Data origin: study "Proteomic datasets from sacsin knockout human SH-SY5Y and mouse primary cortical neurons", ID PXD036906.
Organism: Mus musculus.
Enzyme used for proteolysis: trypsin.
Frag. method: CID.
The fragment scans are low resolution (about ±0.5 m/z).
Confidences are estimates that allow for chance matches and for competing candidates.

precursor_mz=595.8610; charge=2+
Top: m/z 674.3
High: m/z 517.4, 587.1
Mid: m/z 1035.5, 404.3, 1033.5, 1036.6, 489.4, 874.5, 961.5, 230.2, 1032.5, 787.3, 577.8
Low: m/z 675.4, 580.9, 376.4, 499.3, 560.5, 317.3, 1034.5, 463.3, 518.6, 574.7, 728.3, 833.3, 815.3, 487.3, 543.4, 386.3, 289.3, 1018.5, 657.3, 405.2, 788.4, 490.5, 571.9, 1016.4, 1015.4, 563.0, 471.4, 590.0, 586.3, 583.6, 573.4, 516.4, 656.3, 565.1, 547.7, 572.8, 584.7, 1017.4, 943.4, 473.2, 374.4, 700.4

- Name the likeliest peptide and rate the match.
  (+229.16)-SSLPNSK(+229.16) 0.99

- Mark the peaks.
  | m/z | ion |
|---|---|
| 289.3 | a1 |
| 317.3 | b1 |
| 376.4 | y1 or a2 |
| 386.3 | b2-H2O |
| 404.3 | b2 |
| 405.2 | b2 M+1 |
| 463.3 | y2 |
| 489.4 | a3 |
| 499.3 | b3-H2O |
| 517.4 | b3 |
| 587.1 | parent-H2O++ |
| 657.3 | y4-NH3 |
| 674.3 | y4 |
| 675.4 | y4 M+1 |
| 728.3 | b5 |
| 787.3 | y5 |
| 788.4 | y5 M+1 |
| 815.3 | b6 |
| 874.5 | y6 |